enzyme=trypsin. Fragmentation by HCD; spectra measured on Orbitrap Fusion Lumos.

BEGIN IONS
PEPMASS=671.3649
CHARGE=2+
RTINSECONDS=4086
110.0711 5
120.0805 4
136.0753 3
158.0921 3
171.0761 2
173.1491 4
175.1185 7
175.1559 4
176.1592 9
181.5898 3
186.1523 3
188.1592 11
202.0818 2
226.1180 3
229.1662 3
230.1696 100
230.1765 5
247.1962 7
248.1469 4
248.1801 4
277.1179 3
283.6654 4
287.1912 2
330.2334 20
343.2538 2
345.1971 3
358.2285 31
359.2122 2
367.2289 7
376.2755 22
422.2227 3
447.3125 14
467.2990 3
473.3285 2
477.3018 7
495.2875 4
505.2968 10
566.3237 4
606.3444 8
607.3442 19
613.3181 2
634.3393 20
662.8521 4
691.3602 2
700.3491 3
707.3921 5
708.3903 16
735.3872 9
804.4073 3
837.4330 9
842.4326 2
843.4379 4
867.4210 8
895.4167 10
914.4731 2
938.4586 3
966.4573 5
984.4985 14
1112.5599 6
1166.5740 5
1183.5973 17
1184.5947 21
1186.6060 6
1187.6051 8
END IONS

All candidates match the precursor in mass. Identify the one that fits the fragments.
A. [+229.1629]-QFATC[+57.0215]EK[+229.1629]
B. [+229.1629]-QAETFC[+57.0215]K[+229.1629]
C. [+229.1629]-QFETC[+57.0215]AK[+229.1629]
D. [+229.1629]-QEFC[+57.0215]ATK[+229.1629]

It's C: [+229.1629]-QFETC[+57.0215]AK[+229.1629]. Match counts for b and y ions: 6 for A, 4 for B, 12 for C and 6 for D.

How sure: 99%
Fragment ions: 120.0805 immonium F, 230.1696 tag ion, 277.1179 int FE, 330.2334 a1, 358.2285 b1, 376.2755 y1, 447.3125 y2, 477.3018 a2, 505.2968 b2, 606.3444 a3, 607.3442 y3, 634.3393 b3, 662.8521 parent-NH3++, 691.3602 y4-NH3, 707.3921 a4, 708.3903 y4, 735.3872 b4, 837.4330 y5, 867.4210 a5, 895.4167 b5, 938.4586 a6, 966.4573 b6, 984.4985 y6